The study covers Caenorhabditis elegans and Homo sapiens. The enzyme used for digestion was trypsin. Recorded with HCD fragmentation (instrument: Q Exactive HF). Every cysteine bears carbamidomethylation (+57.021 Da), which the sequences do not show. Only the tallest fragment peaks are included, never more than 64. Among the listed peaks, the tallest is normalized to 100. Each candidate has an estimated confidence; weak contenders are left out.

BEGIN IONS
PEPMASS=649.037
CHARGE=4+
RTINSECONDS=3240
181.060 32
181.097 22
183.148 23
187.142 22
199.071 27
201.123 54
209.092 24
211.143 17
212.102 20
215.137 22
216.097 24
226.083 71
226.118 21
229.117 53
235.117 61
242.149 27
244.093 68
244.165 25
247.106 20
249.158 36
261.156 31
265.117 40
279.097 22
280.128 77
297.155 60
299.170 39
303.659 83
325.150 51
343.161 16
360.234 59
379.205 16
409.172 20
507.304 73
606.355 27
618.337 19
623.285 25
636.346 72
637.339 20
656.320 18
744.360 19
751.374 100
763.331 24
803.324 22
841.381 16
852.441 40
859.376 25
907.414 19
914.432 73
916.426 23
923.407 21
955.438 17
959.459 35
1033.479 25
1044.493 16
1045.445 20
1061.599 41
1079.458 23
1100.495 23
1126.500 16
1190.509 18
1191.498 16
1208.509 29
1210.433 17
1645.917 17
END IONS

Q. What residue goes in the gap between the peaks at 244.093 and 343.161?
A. Gap of 99.068 observed, consistent with residue mass 99.068 for valine (V).

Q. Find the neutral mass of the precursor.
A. 2592.119 Da = 4 × (m/z − 1.00728).

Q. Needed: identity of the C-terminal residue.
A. K = lysine.

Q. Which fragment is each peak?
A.
ion	m/z
y(3)	360.234
y(4)	507.304
y(5)	636.346
y(6)	751.374
y(7)	914.432
y(9)	1100.495
y(15) 2+	923.407
b(2)	244.093
b(3)	343.161
y(5)-H2O	618.337
b(2)-H2O	226.083
b(3)-H2O	325.150
b(7)-H2O	859.376
a(2)	216.097

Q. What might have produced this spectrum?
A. ENVEYIEREESDGEYDEFGRK
ID confidence: 99%

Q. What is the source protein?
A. Zinc finger Ran-binding domain-containing protein 2 (ZRANB2, O95218, Homo sapiens), residues 110 to 130.

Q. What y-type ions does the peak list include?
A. y3, y4, y5, y6, y7, y9 and y15.

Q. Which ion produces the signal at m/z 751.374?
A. m/z 751.374 is y(6): the last 6 residues (DEFGRK), charge 1+.